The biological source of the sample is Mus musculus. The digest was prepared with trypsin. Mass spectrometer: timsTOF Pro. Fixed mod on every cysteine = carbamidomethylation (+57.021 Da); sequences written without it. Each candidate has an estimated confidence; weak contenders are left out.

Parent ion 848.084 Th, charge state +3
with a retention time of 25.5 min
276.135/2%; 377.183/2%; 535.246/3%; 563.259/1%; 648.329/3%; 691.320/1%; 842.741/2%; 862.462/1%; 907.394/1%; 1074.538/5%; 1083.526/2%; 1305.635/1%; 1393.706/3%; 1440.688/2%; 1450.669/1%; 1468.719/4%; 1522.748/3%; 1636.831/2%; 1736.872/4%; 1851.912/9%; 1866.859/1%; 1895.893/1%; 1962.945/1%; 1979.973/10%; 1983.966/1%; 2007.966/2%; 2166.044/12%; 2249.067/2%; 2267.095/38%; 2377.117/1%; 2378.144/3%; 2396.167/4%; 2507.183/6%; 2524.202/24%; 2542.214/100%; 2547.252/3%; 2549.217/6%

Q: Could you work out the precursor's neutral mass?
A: Result 2541.230 Da; calc: (m/z − 1.00728) × 3.

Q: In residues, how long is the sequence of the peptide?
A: 21 residues in total.

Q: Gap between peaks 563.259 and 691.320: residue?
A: The spacing comes out at 128.061. That corresponds to glutamine (Q), residue mass 128.059.

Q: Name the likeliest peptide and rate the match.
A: FQTWQDTLERYPDTLLGSSER
Confidence: 99%

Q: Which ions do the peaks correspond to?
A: 535.25: y5, 648.33: y6, 862.46: y8, 1074.54: y10, 1393.71: y12, 1522.75: y13, 1736.87: y15, 1851.91: y16, 1979.97: y17, 2166.04: y18, 1083.53: y18^2, 2267.10: y19, 276.14: b2, 377.18: b3, 563.26: b4, 691.32: b5, 907.39: b7, 1305.64: b10, 2007.97: b16, 1962.95: y17-NH3, 2249.07: y19-H2O, 2377.12: y20-H2O, 2378.14: y20-NH3, 1450.67: b11-H2O, 2542.21: p

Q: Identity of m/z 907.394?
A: mz=907.394; ion=b7; description=the first 7 residues (FQTWQDT), charge 1+

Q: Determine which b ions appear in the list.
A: b2, b3, b4, b5, b7, b10 and b16.

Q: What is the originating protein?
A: A-type voltage-gated potassium channel KCND2 (Kcnd2, Q9Z0V2), residues 52 to 72.

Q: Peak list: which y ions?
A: y5, y6, y8, y10, y12, y13, y15, y16, y17, y18 and y19.